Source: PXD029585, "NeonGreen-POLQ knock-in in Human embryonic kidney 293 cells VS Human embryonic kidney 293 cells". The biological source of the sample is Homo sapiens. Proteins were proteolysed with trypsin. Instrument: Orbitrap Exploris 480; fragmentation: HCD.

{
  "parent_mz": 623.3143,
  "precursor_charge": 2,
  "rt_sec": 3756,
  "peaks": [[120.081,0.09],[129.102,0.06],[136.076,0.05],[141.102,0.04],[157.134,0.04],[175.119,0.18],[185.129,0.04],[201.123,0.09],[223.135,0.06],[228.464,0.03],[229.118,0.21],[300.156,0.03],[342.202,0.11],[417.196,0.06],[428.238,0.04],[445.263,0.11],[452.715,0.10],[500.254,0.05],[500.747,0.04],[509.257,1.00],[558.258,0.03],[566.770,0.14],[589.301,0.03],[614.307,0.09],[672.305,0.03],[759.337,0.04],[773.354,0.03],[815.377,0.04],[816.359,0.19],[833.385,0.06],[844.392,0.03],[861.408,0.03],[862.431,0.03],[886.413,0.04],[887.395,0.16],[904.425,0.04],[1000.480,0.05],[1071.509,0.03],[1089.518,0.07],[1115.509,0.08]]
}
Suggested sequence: IDLAGSEDNRR
How sure: 99%
Theoretical neutral mass: 1244.6109 Da | Precursor mass error: +2.5 ppm | Bonds covered: 6 of 10 | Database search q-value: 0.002 | Observed mass: 1244.614 Da | Peptide ends: one end was not made by the enzyme
Fragment matches: 175.12 is y1, 445.26 is y3, 833.39 is y7, 417.20 is y7^2+, 904.43 is y8, 452.72 is y8^2+, 509.26 is y9^2+, 566.77 is y10^2+, 229.12 is b2, 342.20 is b3, 1071.51 is b10, 428.24 is y3-17, 672.31 is y5-17, 759.34 is y6-17, 815.38 is y7-18, 816.36 is y7-17, 886.41 is y8-18, 887.40 is y8-17, 1000.48 is y9-17, 500.25 is y9-18^2+, 500.75 is y9-17^2+, 1115.51 is y10-17, 558.26 is y10-17^2+, 201.12 is a2, 614.31 is precursor-18^2+, 157.13 is internal-LA-28, 185.13 is internal-LA, 300.16 is internal-DLA